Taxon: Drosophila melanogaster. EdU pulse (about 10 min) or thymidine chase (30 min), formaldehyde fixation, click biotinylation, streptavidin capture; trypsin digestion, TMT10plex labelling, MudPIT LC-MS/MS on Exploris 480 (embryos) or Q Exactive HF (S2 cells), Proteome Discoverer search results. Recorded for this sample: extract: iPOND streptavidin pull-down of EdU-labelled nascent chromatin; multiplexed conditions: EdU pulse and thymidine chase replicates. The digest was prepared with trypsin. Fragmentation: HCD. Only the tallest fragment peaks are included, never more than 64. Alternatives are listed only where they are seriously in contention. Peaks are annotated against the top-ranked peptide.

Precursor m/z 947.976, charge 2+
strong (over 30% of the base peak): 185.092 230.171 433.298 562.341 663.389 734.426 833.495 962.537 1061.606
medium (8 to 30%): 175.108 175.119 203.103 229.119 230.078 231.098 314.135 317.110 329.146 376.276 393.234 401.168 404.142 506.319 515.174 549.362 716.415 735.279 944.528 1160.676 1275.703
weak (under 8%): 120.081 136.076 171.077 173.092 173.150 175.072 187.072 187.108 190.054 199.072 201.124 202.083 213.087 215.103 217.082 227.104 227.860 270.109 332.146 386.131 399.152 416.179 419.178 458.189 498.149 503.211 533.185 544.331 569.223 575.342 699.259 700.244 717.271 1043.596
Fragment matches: y5 (734.426), y2 (433.298), y7 (962.537), y8 (1061.606), cleaved tag (230.171), y4 (663.389), y6 (833.495), b2-H2O (185.092), y3 (562.341), y1 (376.276), b3-H2O (314.135), b2 (203.103), int(SSND) (404.142), y9 (1160.676), a2 (175.108), y7-H2O (944.528), int(SND) (317.110), int(NDV) (329.146), int(VE) (229.119), b7 (735.279), int(ND) (230.078), int(TE) (231.098), b4-H2O (401.168), y5-H2O (716.415), y10 (1275.703), int(TE-H2O) (213.087), int(ES) (217.082), b7-H2O (717.271), int(VE-CO) (201.124), int(SNDV) (416.179), int(DV) (215.103), y8-H2O (1043.596), b4 (419.178), int(SN) (202.083), int(DV-CO) (187.108), b3 (332.146), int(AT) (173.092), int(EG) (187.072), int(SS) (175.072), y3-H2O (544.331), int(ES-H2O) (199.072)
Proposed peptide: TTESSNDVVEVATEGK[+229.1629], very strong
Theoretical neutral mass: 1893.9370 Da | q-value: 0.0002 | Neutral mass: 1893.937 Da